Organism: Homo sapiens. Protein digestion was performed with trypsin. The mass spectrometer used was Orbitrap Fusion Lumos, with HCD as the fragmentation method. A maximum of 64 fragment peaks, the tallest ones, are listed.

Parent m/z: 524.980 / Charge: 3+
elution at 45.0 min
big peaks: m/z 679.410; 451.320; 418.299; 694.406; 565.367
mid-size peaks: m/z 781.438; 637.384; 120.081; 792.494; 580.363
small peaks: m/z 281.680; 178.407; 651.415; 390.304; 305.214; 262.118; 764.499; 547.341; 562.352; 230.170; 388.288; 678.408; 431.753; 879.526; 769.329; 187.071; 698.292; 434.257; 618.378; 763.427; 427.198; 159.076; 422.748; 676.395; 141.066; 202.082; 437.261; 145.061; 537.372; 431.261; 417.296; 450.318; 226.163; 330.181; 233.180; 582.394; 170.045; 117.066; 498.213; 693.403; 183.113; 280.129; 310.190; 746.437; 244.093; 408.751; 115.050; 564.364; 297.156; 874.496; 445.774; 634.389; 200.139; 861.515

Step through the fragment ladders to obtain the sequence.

With a charge of 3+, the precursor at m/z 524.980 amounts to 1571.918 Da as a neutral molecule.

Take water plus a proton (19.018) as the start and read the y series from the C-terminus:
y1 451.320: +432.302 = K(+304.21)
y2 580.363: +129.043 = E
y3 637.384: +57.021 = G
y4 694.406: +57.022 = G
y5 781.438: +87.032 = S
Mass difference, last y ion to MH+: 791.49 = an unresolved gap

b ions, from the N-terminus, starting at a proton (1.007):
b1 418.299: +417.292 = L/I with the terminal +304.21
b2 565.367: +147.068 = F
b3 679.410: +114.043 = N
b4 792.494: +113.084 = L/I
b5 879.526: +87.032 = S

We match the spectrum to (tmtpro)-IFNLSGGEK(tmtpro), calculated mass 1571.917 Da. Note that the steps do not separate L from I.

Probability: 99%
Ion assignments:
451.320,y(1) +K(tmtpro)
226.163,y(1)²⁺
580.363,y(2) +E
637.384,y(3) +G
694.406,y(4) +G
781.438,y(5) +S
418.299,b(1) +(tmtpro)-I
565.367,b(2) +F
679.410,b(3) +N
792.494,b(4) +L
879.526,b(5) +S
562.352,y(2)-H2O
281.680,y(2)-H2O²⁺
310.190,y(3)-H2O²⁺
676.395,y(4)-H2O
763.427,y(5)-H2O
861.515,b(5)-H2O
390.304,a(1)
537.372,a(2)
651.415,a(3)
764.499,a(4)
115.050,internal-GG
117.066,internal-SG-CO
145.061,internal-SG
159.076,internal-GE-CO
187.071,internal-GE
202.082,internal-SGG
244.093,internal-GGE
262.118,internal-FN
120.081,immonium F
305.214,tag ion